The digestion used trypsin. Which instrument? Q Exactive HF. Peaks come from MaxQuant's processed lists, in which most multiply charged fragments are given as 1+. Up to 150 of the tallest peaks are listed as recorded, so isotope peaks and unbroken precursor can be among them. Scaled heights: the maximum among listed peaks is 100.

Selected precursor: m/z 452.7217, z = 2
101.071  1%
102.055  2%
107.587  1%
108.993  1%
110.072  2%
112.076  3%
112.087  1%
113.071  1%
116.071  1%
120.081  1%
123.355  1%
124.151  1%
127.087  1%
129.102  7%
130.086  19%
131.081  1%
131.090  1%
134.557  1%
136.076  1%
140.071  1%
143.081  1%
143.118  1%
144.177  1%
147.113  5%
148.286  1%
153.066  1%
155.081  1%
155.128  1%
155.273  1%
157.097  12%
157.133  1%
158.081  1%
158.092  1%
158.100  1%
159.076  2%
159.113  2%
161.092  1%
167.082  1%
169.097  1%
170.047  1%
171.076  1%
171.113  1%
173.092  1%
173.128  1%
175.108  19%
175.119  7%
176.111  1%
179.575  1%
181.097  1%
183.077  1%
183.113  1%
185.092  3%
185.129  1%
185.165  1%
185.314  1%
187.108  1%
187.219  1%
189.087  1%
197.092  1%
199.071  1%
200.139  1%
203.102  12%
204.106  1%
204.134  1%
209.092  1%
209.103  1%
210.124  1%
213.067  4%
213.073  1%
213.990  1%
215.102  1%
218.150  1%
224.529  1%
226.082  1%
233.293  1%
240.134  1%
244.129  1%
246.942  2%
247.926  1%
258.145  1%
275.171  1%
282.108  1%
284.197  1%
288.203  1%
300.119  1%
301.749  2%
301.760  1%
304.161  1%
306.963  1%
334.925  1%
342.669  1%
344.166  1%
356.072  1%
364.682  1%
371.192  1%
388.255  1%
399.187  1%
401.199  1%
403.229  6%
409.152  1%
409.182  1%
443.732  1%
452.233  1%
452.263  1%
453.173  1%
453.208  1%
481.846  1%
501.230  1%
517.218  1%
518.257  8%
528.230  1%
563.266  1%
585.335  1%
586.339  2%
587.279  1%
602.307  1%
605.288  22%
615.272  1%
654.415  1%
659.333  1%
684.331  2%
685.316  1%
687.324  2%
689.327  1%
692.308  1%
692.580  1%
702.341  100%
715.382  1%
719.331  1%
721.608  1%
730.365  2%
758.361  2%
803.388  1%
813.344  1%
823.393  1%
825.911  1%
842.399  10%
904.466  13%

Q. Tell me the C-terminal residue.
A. It is arginine (R).

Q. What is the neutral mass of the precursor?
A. Computed: 903.429 Da. Method: (m/z − 1.00728) × 2.

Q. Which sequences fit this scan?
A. TTPSDVER
Assignment confidence: confident, 99%
Other candidates: none

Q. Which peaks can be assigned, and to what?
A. 702.341: y6, 605.288: y5, 175.108: a2, 203.102: b2, 518.257: y4, 175.119: y1, 403.229: y3, 185.092: b2-H2O, 684.331: y6-H2O, 102.055: Imm-E, 587.279: y5-H2O, 342.669: y6-H2O^2, 304.161: y2, 685.316: y6-NH3, 528.230: int(PSDVE), 399.187: int(PSDV), 187.108: int(DV-CO), 176.111: a2+i, 300.119: int(PSD), 112.087: Imm-R-NH3, 204.106: b2+i, 282.108: int(PSD-H2O), 158.092: y1-NH3, 803.388: y7, 215.102: int(DV), 501.230: y4-NH3

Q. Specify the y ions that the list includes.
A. y1, y2, y3, y4, y5, y6 and y7.

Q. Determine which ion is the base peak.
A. m/z 702.341, ion y6, the last 6 residues (PSDVER), charge 1+.

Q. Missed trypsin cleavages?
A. Zero.

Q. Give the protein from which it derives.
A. StAR-related lipid transfer protein 13 (STARD13, Q9Y3M8), residues 546 to 553.